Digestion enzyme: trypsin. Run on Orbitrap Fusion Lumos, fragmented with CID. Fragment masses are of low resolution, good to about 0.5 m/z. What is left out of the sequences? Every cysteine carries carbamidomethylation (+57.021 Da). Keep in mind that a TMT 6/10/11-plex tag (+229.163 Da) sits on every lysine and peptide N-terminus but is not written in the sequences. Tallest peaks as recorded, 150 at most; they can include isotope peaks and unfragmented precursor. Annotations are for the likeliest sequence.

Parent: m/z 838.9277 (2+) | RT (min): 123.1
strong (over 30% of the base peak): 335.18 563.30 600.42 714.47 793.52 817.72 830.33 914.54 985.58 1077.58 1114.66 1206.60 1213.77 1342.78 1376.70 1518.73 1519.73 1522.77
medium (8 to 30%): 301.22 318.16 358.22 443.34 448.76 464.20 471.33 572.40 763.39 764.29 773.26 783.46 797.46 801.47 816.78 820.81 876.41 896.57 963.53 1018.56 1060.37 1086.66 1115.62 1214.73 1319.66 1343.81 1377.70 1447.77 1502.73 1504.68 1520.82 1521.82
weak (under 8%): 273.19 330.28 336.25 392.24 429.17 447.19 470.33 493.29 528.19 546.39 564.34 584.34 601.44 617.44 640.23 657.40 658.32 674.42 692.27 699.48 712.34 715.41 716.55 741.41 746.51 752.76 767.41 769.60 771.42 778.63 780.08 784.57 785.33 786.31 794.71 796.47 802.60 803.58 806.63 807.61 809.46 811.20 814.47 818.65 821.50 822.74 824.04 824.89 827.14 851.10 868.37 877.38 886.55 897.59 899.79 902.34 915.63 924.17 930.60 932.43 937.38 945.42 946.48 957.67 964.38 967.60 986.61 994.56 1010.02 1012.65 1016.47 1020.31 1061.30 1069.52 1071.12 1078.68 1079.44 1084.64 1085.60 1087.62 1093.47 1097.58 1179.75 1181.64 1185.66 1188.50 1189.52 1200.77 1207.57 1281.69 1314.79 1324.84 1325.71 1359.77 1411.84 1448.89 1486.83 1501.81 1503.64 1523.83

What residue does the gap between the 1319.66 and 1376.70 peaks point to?
The gap equals 57.04 and corresponds to glycine (G), which has a residue mass of 57.02.

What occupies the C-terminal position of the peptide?
Arginine, written R.

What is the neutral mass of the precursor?
From (m/z − 1.00728) × 2 we get 1675.841 Da.

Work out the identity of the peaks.
mz,ion
273.19,a1
301.22,b1
318.16,y2-NH3
330.28,a2
335.18,y2
358.22,b2
443.34,a3
447.19,y3-NH3
464.20,y3
471.33,b3
563.30,y4
564.34,y4 M+1
572.40,a4
600.42,b4
601.44,b4 M+1
692.27,y5
714.47,b5
715.41,b5 M+1
763.39,y6
764.29,y6 M+1
783.46,b6-H2O
801.47,b6
802.60,b6 M+1
830.33,prec-H2O++
876.41,y7
877.38,y7 M+1
896.57,b7-H2O
914.54,b7
915.63,b7 M+1
963.53,y8
964.38,y8 M+1
967.60,b8-H2O
985.58,b8
986.61,b8 M+1
1077.58,y9
1078.68,y9 M+1
1086.66,a9
1097.58,b9-NH3
1114.66,b9
1115.62,b9 M+1
1206.60,y10
1207.57,y10 M+1
1213.77,b10
1214.73,b10 M+1
1314.79,a11
1319.66,y11
1324.84,b11-H2O
1325.71,b11-NH3
1342.78,b11
1343.81,b11 M+1
1376.70,y12
1377.70,y12 M+1
1502.73,b12
1503.64,b12 M+1

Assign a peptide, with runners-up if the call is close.
AGLENSLAEVECR - 99%